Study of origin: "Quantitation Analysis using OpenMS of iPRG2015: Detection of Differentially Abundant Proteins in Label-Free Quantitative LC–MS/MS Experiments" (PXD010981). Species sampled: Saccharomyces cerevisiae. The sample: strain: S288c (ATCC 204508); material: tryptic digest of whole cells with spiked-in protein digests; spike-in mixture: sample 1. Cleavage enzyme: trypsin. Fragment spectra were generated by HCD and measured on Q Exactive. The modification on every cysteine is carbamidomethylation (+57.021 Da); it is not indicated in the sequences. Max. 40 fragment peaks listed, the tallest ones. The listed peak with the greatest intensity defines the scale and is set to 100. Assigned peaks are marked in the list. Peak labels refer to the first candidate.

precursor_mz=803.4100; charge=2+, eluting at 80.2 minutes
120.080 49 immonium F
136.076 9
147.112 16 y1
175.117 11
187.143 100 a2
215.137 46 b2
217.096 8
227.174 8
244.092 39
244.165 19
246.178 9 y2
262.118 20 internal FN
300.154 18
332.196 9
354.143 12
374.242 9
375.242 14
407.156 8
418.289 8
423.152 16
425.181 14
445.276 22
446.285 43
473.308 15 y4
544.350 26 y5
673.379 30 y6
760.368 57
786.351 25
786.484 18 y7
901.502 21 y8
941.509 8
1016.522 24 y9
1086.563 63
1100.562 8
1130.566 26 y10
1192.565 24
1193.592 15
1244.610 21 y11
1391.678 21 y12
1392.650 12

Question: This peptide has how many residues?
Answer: Residue count: 14.

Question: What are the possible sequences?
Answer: TLFNNDDIEANLVK [0.99]